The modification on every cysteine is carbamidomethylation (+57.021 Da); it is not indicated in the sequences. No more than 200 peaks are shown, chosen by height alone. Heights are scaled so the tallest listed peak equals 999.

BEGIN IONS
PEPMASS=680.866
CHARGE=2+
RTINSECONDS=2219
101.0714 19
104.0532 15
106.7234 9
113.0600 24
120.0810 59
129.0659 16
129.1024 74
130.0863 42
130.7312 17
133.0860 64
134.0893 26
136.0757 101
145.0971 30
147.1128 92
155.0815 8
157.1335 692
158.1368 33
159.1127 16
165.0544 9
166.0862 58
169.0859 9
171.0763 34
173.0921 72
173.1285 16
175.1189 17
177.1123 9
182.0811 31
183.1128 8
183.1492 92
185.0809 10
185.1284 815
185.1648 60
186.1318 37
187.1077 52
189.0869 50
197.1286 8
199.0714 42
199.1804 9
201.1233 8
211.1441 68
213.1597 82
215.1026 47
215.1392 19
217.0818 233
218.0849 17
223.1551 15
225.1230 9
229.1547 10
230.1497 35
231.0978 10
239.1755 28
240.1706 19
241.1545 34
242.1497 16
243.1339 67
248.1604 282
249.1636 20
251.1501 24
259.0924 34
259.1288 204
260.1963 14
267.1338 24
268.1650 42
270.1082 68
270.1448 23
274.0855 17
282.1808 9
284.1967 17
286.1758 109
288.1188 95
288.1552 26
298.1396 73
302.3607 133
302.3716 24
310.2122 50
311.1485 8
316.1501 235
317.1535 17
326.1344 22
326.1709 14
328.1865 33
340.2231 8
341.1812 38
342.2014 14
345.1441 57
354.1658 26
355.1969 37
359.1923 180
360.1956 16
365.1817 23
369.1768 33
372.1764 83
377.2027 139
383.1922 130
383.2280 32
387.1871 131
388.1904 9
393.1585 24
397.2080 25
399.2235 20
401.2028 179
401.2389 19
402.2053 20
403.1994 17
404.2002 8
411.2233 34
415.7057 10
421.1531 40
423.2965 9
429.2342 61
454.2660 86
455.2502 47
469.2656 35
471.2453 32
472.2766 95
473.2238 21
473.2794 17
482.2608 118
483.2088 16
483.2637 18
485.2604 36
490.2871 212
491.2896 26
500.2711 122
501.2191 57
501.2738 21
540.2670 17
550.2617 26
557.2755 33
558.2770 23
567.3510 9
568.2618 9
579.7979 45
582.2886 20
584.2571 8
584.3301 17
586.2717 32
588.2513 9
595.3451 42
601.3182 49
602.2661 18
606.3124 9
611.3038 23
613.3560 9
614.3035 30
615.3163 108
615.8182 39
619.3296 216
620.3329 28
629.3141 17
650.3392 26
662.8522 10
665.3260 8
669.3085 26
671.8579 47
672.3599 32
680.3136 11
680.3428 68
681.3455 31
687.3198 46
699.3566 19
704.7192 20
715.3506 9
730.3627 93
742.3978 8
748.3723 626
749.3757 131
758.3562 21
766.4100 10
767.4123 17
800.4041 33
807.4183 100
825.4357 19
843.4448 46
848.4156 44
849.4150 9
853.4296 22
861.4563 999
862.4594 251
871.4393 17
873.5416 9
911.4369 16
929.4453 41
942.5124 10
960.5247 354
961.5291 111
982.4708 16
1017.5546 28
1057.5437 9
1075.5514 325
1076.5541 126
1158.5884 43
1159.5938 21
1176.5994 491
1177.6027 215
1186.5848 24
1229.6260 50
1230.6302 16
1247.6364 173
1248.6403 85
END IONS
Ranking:
#1 LATDVIEELETK | 99%
Elemental formula: C59H101N13O23
Bond coverage: 11 of 11
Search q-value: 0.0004
Species: Legionella pneumophila
Residues the ladder does not order: none
Fragment ions:
ion	m/z
y(1)-H2O	129.1024
y(1)-NH3	130.0863
internal AT-CO	145.0971
y(1)	147.1128
internal AT-H2O	155.0815
a(2)	157.1335
a(2) isotope	158.1368
internal AT	173.0921
b(2)	185.1284
internal VI-CO	185.1648
b(2) isotope	186.1318
internal DV-CO	187.1077
internal TD-CO	189.0869
internal TD-H2O	199.0714
internal VI	213.1597
internal DV	215.1026
internal IE-CO	215.1392
internal TD	217.0818
internal TD isotope	218.0849
internal IE-H2O	225.1230
y(2)-H2O	230.1497
internal ET	231.0978
internal IE	243.1339
y(2)	248.1604
y(2) isotope	249.1636
internal EE	259.0924
b(3)-H2O	268.1650
internal ATD-H2O	270.1082
b(3)	286.1758
internal ATD	288.1188
internal TDV-H2O	298.1396
internal TDV	316.1501
internal TDV isotope	317.1535
internal DVI	328.1865
internal VIE	342.2014
internal IEE-H2O	354.1658
y(3)-H2O	359.1923
y(3)-H2O isotope	360.1956
internal IEE	372.1764
y(3)	377.2027
b(4)-H2O	383.1922
internal ATDV	387.1871
internal ATDV isotope	388.1904
b(4)	401.2028
b(4) isotope	402.2053
internal TDVI	429.2342
internal VIEE	471.2453
y(4)-H2O	472.2766
internal ELET	473.2238
y(4)-H2O isotope	473.2794
b(5)-H2O	482.2608
b(5)-H2O isotope	483.2637
internal IEEL	485.2604
y(4)	490.2871
y(4) isotope	491.2896
b(5)	500.2711
internal EELE	501.2191
b(5) isotope	501.2738
y(10)-H2O++	579.7979
b(6)-H2O	595.3451
y(5)-H2O	601.3182
b(6)	613.3560
y(11)-H2O++	615.3163
y(11)-H2O++ isotope	615.8182
y(5)	619.3296
y(5) isotope	620.3329
precursor-H2O++	671.8579
precursor-H2O++ isotope	672.3599
y(6)-H2O	730.3627
b(7)	742.3978
y(6)	748.3723
y(6) isotope	749.3757
y(7)-H2O	843.4448
b(8)-H2O	853.4296
y(7)	861.4563
y(7) isotope	862.4594
b(8)	871.4393
y(8)-H2O	942.5124
y(8)	960.5247
y(8) isotope	961.5291
y(9)-H2O	1057.5437
y(9)	1075.5514
y(9) isotope	1076.5541
y(10)-H2O	1158.5884
y(10)-H2O isotope	1159.5938
y(10)	1176.5994
y(10) isotope	1177.6027
y(11)-H2O	1229.6260
y(11)-H2O isotope	1230.6302
y(11)	1247.6364
y(11) isotope	1248.6403

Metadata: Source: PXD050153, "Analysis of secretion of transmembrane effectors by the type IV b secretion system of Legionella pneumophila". Sampled organism(s): Legionella pneumophila. The digest was prepared with trypsin. Fragmentation by HCD; spectra measured on Q Exactive.